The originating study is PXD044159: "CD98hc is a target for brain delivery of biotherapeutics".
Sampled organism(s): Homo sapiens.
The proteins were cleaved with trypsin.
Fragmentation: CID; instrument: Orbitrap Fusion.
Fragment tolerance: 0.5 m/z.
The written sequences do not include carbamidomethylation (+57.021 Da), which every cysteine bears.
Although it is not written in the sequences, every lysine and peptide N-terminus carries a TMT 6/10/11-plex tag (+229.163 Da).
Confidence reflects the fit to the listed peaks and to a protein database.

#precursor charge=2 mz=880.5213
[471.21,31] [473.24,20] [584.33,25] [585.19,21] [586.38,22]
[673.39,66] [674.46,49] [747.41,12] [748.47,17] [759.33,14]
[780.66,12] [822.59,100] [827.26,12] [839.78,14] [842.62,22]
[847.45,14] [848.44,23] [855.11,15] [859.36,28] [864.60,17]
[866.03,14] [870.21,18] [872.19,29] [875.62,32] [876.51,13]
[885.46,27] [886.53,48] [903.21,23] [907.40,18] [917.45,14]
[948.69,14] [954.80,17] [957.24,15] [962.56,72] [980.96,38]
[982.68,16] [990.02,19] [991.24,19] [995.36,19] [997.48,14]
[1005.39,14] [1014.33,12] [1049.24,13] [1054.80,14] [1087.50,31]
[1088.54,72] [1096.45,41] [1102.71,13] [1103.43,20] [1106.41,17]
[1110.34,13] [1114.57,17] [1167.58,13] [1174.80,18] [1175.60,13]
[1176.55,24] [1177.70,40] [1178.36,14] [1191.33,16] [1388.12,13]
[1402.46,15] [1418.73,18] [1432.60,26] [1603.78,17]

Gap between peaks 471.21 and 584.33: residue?
Spacing 113.12 -> leucine or isoleucine (L/I), residue mass 113.08.

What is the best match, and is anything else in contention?
LQIYQPDSPLK, probability 0.98

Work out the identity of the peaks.
586.38 = y3+ +PLK; 673.39 = y4+ +S; 885.46 = y6+ +PD; 1176.55 = y8+ +YQ; 471.21 = b2+ +LQ; 584.33 = b3+ +I; 747.41 = b4+ +Y; 875.62 = b5+ +Q; 1087.50 = b7+ +PD; 847.45 = a5+; 876.51 = b5+ isotope

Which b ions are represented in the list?
b2, b3, b4, b5 and b7.

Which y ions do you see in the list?
y3, y4, y6 and y8.

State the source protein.
Ral GTPase-activating protein subunit alpha-1 (RALGAPA1, Q6GYQ0), residues 1350 to 1360.